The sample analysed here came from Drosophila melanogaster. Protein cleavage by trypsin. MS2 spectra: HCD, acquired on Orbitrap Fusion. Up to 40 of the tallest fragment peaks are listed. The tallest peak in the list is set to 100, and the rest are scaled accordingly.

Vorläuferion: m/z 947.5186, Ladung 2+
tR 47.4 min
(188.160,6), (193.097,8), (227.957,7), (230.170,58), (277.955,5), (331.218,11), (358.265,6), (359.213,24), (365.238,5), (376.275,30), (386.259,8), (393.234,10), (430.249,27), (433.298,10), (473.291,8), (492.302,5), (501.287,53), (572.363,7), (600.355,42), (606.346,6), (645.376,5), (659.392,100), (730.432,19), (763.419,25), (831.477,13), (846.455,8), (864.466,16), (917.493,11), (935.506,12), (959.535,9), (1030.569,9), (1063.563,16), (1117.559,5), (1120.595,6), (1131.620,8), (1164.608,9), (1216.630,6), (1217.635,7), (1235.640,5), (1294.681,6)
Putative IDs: {"(+229.16)-EAAVYTAQTAPGEK(+229.16)": 0.99}
PTMs: a TMT 6/10/11-plex tag on the N-terminus and a TMT 6/10/11-plex tag on K14; Molecular formula: C78[13C]8H138N18[15N]2O27; Mass error: -1.2 ppm; Intensity explained: 85%; Bonds covered: 11 of 13; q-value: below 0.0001; Residues whose order the peaks leave open: P11-E13
Interpreted peaks: 376.28 [y1], 659.39 [y4], 730.43 [y5], 831.48 [y6], 959.54 [y7], 1030.57 [y8], 1131.62 [y9], 1294.68 [y10], 359.21 [b1], 430.25 [b2], 501.29 [b3], 600.36 [b4], 763.42 [b5], 864.47 [b6], 935.51 [b7], 1063.56 [b8], 1164.61 [b9], 1235.64 [b10], 358.27 [y1-H2O], 846.46 [b6-H2O], 917.49 [b7-H2O], 1217.64 [b10-H2O], 331.22 [a1], 473.29 [a3], 572.36 [a4], 230.17 [intact tag]